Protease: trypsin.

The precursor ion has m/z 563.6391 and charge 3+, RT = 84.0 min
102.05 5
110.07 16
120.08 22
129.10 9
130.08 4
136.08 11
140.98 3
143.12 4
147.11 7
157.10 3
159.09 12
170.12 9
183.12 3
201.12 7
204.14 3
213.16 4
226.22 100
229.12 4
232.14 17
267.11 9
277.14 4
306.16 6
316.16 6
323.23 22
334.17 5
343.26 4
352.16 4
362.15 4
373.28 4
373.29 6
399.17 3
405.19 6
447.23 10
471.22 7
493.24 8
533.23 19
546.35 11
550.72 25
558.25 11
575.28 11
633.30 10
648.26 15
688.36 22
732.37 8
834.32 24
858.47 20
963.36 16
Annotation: 147.11 y1 +K, 204.14 y2 +G, 447.23 y4 +EN, 575.28 y5 +Q, 688.36 y6 +I, 858.47 y8 +GI, 229.12 b2 +LD, 633.30 b5 +WFA, 732.37 b6 +V, 129.10 y1-H2O, 558.25 y5-NH3, 201.12 a2, 405.19 internal WFA, 102.05 Imm-E, 120.08 Imm-F, 159.09 Imm-W
Proposed peptides:
1. LDWFAVVGIIQENGK - 99%
Precursor error: +1.3 ppm
Explained intensity: 31%
Bond coverage: 9 of 14
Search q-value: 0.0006
Observed mass: 1687.895 Da